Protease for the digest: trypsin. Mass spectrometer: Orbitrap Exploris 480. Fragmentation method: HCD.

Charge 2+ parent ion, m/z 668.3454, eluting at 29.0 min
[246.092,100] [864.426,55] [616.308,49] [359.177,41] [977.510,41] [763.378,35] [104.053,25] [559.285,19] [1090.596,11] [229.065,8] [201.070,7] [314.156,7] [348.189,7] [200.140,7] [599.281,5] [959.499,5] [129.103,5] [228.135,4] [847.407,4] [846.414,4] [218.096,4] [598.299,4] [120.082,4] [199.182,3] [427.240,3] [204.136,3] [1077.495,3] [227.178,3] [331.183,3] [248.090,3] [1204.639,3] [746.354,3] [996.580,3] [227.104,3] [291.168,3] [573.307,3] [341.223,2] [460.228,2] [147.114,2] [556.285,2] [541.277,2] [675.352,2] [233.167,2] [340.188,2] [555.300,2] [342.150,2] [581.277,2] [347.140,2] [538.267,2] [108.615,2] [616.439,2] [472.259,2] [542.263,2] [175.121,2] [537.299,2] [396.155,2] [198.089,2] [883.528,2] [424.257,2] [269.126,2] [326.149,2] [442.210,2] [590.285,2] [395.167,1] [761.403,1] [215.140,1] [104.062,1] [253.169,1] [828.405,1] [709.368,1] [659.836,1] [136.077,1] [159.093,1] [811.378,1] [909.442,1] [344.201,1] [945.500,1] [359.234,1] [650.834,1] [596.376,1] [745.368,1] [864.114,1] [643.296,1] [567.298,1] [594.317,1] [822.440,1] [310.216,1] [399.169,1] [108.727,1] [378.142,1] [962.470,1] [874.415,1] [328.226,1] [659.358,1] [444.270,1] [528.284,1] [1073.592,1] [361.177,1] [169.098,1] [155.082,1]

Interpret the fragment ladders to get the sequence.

The neutral mass of the precursor (m/z 668.3454, 2+) is 1334.676 Da.

From a start of water plus a proton (19.018), the y ions read from the C-terminal end:
y1 147.114: +128.096 = K
y2 204.136: +57.022 = G
y3 291.168: +87.032 = S
y4 348.189: +57.021 = G
y6 559.285: +211.096 = a gap that fits N + P (order open)
y7 616.308: +57.023 = G
y8 763.378: +147.070 = F
y9 864.426: +101.048 = T
y10 977.510: +113.084 = L/I
y11 1090.596: +113.086 = L/I
y12 1204.639: +114.043 = N
Subtract the last y ion from the whole peptide (MH+): 131.04 = M

In the b series, reading runs from the N-terminus and begins at a proton (1.007):
b2 246.092: +245.085 = a gap that fits M + N (order open)
b3 359.177: +113.085 = L/I
b4 472.259: +113.082 = L/I
b5 573.307: +101.048 = T

Together the steps give MNLLTFG[211.096]GSGK, with each open stretch written as its mass. Mass does not tell L from I, so L stands for either.

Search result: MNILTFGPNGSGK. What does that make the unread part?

PN weighs 211.096, for the gap of 211.096.
Its calculated mass is 1334.665 Da, and the precursor gives 1334.676.

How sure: almost certain, 99%
Peak labels:
- b2, 246.092
- y9, 864.426
- y7, 616.308
- b3, 359.177
- y10, 977.510
- y8, 763.378
- Imm-M, 104.053
- y6, 559.285
- y11, 1090.596
- b2-NH3, 229.065
- y4, 348.189
- internal-NI-CO, 200.140
- y7-NH3, 599.281
- y10-H2O, 959.499
- y1-H2O, 129.103
- internal-NI, 228.135
- y9-NH3, 847.407
- y9-H2O, 846.414
- a2, 218.096
- y7-H2O, 598.299
- Imm-F, 120.082
- internal-IL-CO, 199.182
- y2, 204.136
- internal-IL, 227.178
- a3, 331.183
- y12, 1204.639
- y8-NH3, 746.354
- y3, 291.168
- b5, 573.307
- internal-NIL, 341.223
- y1, 147.114
- b5-NH3, 556.285
- y6-H2O, 541.277
- b5-H2O, 555.300
- b3-NH3, 342.150
- b4, 472.259
- y6-NH3, 542.263
- internal-GPN, 269.126
- internal-GPNG, 326.149
- internal-LT, 215.140
- prec-NH3^2, 659.836
- y8-H2O, 745.368
- internal-ILT-H2O, 310.216
- internal-ILT, 328.226
- a4, 444.270
- internal-GP, 155.082